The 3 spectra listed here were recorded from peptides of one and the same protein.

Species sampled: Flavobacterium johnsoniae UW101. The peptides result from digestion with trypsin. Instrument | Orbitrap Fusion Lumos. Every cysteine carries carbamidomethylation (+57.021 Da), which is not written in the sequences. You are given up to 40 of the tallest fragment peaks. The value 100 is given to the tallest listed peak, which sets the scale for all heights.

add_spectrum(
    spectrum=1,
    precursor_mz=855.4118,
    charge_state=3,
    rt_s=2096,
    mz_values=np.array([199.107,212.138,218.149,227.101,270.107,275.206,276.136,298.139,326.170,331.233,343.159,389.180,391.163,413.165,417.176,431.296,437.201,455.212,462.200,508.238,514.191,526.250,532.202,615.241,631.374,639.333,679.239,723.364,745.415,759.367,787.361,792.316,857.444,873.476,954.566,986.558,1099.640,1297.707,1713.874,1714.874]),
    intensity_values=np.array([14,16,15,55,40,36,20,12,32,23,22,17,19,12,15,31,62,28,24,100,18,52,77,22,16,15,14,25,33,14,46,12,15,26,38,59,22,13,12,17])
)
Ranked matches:
  M[+15.9949]KDAPEVPGDFDM[+15.9949]ILQNAEGVKK | 99%
Ion assignments: {"212.14": "b(2)-CH4SO", "270.11": "int(PGD)", "275.21": "y(2)", "276.14": "b(2)", "298.14": "int(APE)", "326.17": "int(PEV)", "391.16": "b(3)", "413.17": "int(DAPE)", "417.18": "int(PGDF)", "431.30": "y(4)", "462.20": "b(4)", "532.20": "int(PGDFD)", "631.37": "y(6)", "679.24": "int(PGDFDM[+15.9949])", "723.36": "b(7)-CH4SO", "745.42": "y(7)", "759.37": "a(7)", "787.36": "b(7)", "873.48": "y(8)", "986.56": "y(9)", "1099.64": "y(10)", "1297.71": "y(12)-CH4SO", "1713.87": "y(16)-CH4SO", "1714.87": "y(16)-CH4SO iso1"}

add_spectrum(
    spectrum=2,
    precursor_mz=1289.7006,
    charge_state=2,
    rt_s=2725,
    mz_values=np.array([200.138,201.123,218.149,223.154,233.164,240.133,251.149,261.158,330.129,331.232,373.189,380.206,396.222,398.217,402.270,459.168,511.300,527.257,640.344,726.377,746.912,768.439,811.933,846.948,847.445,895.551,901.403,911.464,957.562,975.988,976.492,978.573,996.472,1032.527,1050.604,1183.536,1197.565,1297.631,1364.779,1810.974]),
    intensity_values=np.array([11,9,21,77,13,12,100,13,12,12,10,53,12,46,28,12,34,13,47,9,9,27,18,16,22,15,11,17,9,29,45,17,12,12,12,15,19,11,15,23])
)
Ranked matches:
  HIFIEKPIANTVEEAEEIIALAK | 99%
Ion assignments: {"200.14": "y(2)-H2O", "201.12": "y(2)-NH3", "218.15": "y(2)", "223.15": "a(2)", "233.16": "int(IF-CO)", "251.15": "b(2)", "261.16": "int(IF)", "330.13": "int(EEA)", "331.23": "y(3)", "380.21": "b(3)-H2O", "396.22": "int(PIAN)", "398.22": "b(3)", "402.27": "y(4)", "459.17": "int(EEAE)", "511.30": "b(4)", "640.34": "b(5)", "746.91": "b(13)++", "768.44": "b(6)", "846.95": "b(15)++", "847.45": "b(15)++ iso1", "911.46": "b(16)++", "957.56": "y(9)", "975.99": "b(17)++", "976.49": "b(17)++ iso1", "978.57": "b(8)", "1032.53": "b(18)++", "1810.97": "y(17)"}

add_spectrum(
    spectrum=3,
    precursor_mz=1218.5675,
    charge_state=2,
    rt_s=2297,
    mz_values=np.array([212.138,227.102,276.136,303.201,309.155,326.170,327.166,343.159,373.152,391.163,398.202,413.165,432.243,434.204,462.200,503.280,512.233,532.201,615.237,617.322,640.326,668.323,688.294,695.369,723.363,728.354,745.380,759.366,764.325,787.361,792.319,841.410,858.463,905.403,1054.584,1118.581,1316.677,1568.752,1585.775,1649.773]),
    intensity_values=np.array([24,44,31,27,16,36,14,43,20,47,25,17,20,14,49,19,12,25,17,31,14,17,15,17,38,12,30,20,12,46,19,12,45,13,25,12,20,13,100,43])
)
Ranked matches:
  M[+15.9949]KDAPEVPGDFDM[+15.9949]ILQNAEGVK | 99%
Ion assignments: {"212.14": "b(2)-CH4SO", "227.10": "int(PE)", "276.14": "b(2)", "303.20": "y(3)", "326.17": "int(PEV)", "327.17": "b(3)-CH4SO", "373.15": "b(3)-H2O", "391.16": "b(3)", "398.20": "b(4)-CH4SO", "413.17": "int(DAPE)", "432.24": "y(4)", "434.20": "a(4)", "462.20": "b(4)", "503.28": "y(5)", "532.20": "int(PGDFD)", "617.32": "y(6)", "688.29": "b(6)", "723.36": "b(7)-CH4SO", "728.35": "y(7)-NH3", "745.38": "y(7)", "759.37": "a(7)", "787.36": "b(7)", "858.46": "y(8)", "1054.58": "y(10)-CH4SO", "1118.58": "y(10)", "1316.68": "y(12)-CH4SO", "1585.78": "y(15)-CH4SO", "1649.77": "y(15)"}

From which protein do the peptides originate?
Oxidoreductase domain protein (Fjoh_3447, A5FEA6).

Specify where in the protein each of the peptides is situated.
HIFIEKPIANTVEEAEEIIALAK (86-108), MKDAPEVPGDFDMILQNAEGVK (244-265), MKDAPEVPGDFDMILQNAEGVKK (244-266).

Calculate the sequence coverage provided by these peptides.
46 of 321 residues, which is 14%.